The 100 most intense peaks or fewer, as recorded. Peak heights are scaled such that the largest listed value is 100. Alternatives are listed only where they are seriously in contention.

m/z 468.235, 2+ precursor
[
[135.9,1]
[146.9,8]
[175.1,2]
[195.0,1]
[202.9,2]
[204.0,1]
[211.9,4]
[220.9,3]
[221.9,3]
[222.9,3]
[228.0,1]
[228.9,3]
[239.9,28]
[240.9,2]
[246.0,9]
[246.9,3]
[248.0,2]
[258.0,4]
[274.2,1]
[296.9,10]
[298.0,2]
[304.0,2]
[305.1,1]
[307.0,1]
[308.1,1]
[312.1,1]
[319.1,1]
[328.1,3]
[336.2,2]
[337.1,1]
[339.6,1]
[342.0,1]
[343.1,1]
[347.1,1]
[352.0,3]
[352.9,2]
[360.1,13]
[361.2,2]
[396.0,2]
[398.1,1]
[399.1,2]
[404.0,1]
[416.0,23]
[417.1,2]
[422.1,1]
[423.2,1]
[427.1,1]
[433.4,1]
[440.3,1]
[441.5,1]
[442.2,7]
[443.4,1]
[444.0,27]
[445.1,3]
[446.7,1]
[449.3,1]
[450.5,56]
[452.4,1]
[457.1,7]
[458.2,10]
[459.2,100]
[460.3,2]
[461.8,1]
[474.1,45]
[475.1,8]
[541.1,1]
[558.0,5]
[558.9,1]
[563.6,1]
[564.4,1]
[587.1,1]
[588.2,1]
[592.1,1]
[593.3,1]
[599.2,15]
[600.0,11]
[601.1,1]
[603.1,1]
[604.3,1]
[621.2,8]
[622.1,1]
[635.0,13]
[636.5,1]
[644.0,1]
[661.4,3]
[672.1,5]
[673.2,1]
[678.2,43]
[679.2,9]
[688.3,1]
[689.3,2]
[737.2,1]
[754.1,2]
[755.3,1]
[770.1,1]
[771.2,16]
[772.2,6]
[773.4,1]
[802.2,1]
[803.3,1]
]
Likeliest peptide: EQGFNNVK
Confidence: very high
Mods: none
Calculated mass: 934.4508 Da
Explained intensity: 59%
Precursor neutral mass: 934.455 Da
Order not fixed by the main ion series: E1-Q2
Peak labels: y1 = 146.9, y2 = 246.0, y3 = 360.1, y4 = 474.1, y5 = 621.2, y6 = 678.2, b2 = 258.0, y4-NH3 = 457.1, b2-H2O = 239.9, b3-H2O = 296.9, b4-H2O = 444.0, b5-H2O = 558.0, b6-H2O = 672.1, b7-H2O = 771.2, p-H2O 2+ = 459.2, y3 13C = 361.2, y4 13C = 475.1, b5-H2O 13C = 558.9, y5 13C = 622.1, b6-H2O 13C = 673.2, y6 13C = 679.2

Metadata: Sampled organism(s): Escherichia coli. Recorded for this sample: material: cells. Peptides were produced with trypsin as the protease. The instrument in this experiment was LTQ Orbitrap Elite; ions were fragmented by CID. Fragment m/z values are accurate only to about 0.5.